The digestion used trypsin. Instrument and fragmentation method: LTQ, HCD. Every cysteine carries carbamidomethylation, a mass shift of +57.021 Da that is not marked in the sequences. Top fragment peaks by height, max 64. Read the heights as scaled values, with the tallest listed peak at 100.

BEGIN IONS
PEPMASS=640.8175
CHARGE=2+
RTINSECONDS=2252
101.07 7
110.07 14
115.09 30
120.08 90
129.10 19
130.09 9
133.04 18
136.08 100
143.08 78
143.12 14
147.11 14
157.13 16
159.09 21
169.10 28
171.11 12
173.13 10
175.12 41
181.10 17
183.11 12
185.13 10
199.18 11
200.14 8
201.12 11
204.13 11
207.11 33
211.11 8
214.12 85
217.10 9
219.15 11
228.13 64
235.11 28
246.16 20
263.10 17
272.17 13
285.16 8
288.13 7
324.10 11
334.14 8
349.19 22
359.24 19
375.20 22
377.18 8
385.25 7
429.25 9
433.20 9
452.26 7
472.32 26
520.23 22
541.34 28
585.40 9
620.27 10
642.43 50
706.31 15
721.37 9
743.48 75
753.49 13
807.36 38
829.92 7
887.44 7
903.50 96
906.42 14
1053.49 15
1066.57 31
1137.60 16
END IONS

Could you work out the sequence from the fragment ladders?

The precursor at m/z 640.8175 with charge 2+ has a neutral mass of 1279.620 Da.

y ladder, read from the C-terminal end, beginning with water plus a proton (19.018):
y1 147.11: +128.09 = K
y2 204.13: +57.02 = G
y4 433.20: +229.07 = a gap (could be D + N, in either order)
y5 520.23: +87.03 = S
y6 706.31: +186.08 = W
y7 807.36: +101.05 = T
y8 906.42: +99.06 = V
y9 1053.49: +147.07 = F
What remains between the final y ion and the whole peptide (MH+)? 227.14 = a gap (could be A + R, or L/I + N, or Q + V, in either order)

b ladder as read from the N-terminus, with a proton (1.007) as the base:
b2 228.13: +227.12 = a gap (could be A + R, or L/I + N, or Q + V, in either order)
b3 375.20: +147.07 = F

Combined: (227.12 Da)FVTWS(229.07 Da)GK. These steps give only the mass of each gap.

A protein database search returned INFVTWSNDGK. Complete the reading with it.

- IN: calculated 227.127, observed 227.12
- ND: calculated 229.070, observed 229.07
Whole peptide: calculated 1279.620 Da, measured 1279.620.

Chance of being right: 99%
Fragment annotation: 147.11 is y1, 204.13 is y2, 433.20 is y4, 520.23 is y5, 706.31 is y6, 807.36 is y7, 906.42 is y8, 1053.49 is y9, 228.13 is b2, 375.20 is b3, 129.10 is y1-18, 130.09 is y1-17, 211.11 is b2-17, 200.14 is a2, 120.08 is imm. F, 159.09 is imm. W